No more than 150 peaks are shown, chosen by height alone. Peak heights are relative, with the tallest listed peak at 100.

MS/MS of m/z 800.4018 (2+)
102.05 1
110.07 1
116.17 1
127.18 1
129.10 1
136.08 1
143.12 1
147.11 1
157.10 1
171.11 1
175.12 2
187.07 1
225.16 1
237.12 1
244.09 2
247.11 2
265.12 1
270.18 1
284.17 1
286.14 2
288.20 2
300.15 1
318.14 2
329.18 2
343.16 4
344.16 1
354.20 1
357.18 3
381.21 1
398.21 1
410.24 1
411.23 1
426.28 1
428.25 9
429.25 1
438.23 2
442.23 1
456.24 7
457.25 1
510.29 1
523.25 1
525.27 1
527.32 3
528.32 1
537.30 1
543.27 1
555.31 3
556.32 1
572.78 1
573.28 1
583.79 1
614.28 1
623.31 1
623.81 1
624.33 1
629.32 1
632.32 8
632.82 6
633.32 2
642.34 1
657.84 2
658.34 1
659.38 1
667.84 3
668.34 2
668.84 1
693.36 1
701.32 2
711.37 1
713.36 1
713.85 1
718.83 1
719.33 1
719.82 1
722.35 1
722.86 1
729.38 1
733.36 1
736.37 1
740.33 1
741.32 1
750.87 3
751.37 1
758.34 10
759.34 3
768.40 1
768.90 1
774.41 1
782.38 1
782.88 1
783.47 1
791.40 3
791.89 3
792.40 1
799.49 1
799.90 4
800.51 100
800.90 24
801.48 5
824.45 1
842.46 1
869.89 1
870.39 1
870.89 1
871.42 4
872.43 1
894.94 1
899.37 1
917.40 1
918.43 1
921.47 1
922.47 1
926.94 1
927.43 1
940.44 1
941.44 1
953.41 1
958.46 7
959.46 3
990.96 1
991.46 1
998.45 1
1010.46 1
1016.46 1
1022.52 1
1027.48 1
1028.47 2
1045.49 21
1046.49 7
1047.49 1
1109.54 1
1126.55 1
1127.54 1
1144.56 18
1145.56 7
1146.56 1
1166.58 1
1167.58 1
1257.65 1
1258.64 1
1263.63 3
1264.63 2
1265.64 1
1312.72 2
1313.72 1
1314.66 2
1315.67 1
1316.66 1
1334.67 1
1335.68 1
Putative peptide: VGEGIVSSIGSSENHK (confidence 0.99)
Modified residues: none; Molecular formula: C66H110N20O26; Explained intensity: 44%; Bonds covered: 14 of 15; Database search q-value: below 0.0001; Measured neutral mass: 1598.789 Da
Fragment assignments:
- imm(E), 102.05
- imm(H), 110.07
- a2, 129.10
- int(GI-CO), 143.12
- y1, 147.11
- b2, 157.10
- int(GI), 171.11
- int(GE), 187.07
- int(EN), 244.09
- int(GIV), 270.18
- y2, 284.17
- b3, 286.14
- int(EGI), 300.15
- b4, 343.16
- b4 iso1, 344.16
- int(GEGI), 357.18
- y3, 398.21
- a5, 428.25
- a5 iso1, 429.25
- b5-H2O, 438.23
- b5, 456.24
- b5 iso1, 457.25
- y10++, 523.25
- b6-H2O, 537.30
- b6, 555.31
- b6 iso1, 556.32
- y11++, 572.78
- y11++ iso1, 573.28
- y5, 614.28
- b7-H2O, 624.33
- y12++, 629.32
- b7, 642.34
- y13++, 657.84
- y13++ iso1, 658.34
- y6, 701.32
- b8-H2O, 711.37
- y14-H2O++, 713.36
- y14-H2O++ iso1, 713.85
- b15-NH3++, 718.83
- b15-NH3++ iso1, 719.33
- y14++, 722.35
- y14++ iso1, 722.86
- b8, 729.38
- y7-H2O, 740.33
- y7-NH3, 741.32
- y15++, 750.87
- y15++ iso1, 751.37
- y7, 758.34
- y7 iso1, 759.34
- precursor-H2O++, 791.40
- precursor-H2O++ iso1, 791.89
- precursor-H2O++ iso2, 792.40
- b9-H2O, 824.45
- b9, 842.46
- y8, 871.42
- y8 iso1, 872.43
- y9-H2O, 940.44
- y9-H2O iso1, 941.44
- y9, 958.46
- y9 iso1, 959.46
- y10-H2O, 1027.48
- y10-NH3, 1028.47
- y10, 1045.49
- y10 iso1, 1046.49
- y10 iso2, 1047.49
- y11-H2O, 1126.55
- y11-NH3, 1127.54
- y11, 1144.56
- y11 iso1, 1145.56
- y11 iso2, 1146.56
- y12, 1257.65
- y13, 1314.66
- y13 iso1, 1315.67

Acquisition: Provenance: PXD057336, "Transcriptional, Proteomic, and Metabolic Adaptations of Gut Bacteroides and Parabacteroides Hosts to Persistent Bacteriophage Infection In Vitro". Enzymatic digestion was performed using trypsin. Spectra from Orbitrap Exploris 480, fragmentation method HCD.